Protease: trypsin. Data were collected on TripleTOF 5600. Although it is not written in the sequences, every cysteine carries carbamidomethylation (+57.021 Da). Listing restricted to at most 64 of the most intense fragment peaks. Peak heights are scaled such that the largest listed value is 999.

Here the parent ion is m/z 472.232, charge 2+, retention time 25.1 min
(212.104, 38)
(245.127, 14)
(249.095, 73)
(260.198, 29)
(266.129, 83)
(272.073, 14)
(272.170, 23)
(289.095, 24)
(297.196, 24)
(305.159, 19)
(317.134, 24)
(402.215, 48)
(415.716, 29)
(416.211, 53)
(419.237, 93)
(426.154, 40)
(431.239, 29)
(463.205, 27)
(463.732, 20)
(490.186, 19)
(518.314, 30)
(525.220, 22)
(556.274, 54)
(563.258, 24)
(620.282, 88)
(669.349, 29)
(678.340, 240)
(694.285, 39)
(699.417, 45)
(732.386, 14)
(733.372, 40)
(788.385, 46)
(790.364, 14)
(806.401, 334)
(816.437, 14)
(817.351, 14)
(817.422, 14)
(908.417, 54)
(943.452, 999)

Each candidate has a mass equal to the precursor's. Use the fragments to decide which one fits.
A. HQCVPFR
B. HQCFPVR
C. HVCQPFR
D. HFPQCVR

A - HQCVPFR. Ion matches (b and y): 7 for A, 5 for B, 3 for C and 1 for D.

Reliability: near certain
Interpreted peaks:
249.095	b2-NH3
266.129	b2
305.159	y2-NH3
402.215	y3-NH3
419.237	y3
426.154	b3
518.314	y4
525.220	b4
678.340	y5
806.401	y6
943.452	parent